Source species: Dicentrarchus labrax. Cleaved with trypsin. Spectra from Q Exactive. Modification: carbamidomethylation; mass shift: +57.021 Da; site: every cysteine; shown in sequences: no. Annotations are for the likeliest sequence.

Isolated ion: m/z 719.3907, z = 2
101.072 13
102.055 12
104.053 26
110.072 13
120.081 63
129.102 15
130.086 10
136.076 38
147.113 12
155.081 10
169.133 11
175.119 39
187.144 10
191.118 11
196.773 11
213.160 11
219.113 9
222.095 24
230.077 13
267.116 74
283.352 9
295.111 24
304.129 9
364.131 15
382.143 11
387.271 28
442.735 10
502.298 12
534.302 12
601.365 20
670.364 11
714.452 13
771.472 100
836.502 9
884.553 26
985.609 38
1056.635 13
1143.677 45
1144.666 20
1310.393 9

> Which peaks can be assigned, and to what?
175.12  y1 +R
387.27  y3 +IV
502.30  y4 +D
601.37  y5 +V
714.45  y6 +L
771.47  y7 +G
884.55  y8 +L
985.61  y9 +T
1056.64  y10 +A
1143.68  y11 +S
295.11  b2 +MY
382.14  b3 +S
364.13  b3-H2O
267.12  a2
213.16  internal LV
104.05  immonium M
136.08  immonium Y

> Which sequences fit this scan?
  MYSATLGLVDIVR (very high)

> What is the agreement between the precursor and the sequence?
The mass error is -2.0 ppm, as the calculated m/z is 719.3921.

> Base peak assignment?
The peak at m/z 771.472 belongs to y7, i.e. the last 7 residues (GLVDIVR), charge 1+.

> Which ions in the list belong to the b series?
b2 and b3.

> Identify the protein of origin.
Poly [ADP-ribose] polymerase (A0A8C4HHY2), residues 552 to 564; it is shared, with other genes numbering 6.